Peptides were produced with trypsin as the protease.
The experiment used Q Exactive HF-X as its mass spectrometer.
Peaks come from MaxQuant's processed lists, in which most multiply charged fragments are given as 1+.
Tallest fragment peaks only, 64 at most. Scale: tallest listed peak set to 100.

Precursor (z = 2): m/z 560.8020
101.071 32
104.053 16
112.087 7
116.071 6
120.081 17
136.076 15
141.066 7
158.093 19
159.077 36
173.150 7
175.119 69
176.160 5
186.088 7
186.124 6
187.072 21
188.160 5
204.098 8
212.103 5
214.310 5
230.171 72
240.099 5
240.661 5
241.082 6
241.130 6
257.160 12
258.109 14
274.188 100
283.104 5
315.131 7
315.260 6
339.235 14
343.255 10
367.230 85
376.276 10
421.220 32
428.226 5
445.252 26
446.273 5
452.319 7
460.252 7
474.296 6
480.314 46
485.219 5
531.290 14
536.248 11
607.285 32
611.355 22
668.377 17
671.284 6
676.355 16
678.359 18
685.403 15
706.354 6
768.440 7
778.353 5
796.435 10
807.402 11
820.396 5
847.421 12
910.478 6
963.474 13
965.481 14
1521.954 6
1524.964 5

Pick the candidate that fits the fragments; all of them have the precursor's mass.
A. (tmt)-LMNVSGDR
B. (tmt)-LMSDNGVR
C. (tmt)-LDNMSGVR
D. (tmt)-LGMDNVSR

Which one? B, (tmt)-LMSDNGVR. Matched b and y ions: 4 for A, 8 for B, 5 for C and 3 for D.

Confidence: high
Peaks accounted for: y1 +R (175.119) | y2 +V (274.188) | y4 +NG (445.252) | y7 +MSD (778.353) | b1 +(tmt)-L (343.255) | b2 +M (474.296) | b4 +SD (676.355) | b6 +NG (847.421) | y1-NH3 (158.093) | y2-NH3 (257.160) | y4-NH3 (428.226) | a1 (315.260) | imm(M) (104.053) | imm(R-NH3) (112.087) | intact tag (230.171)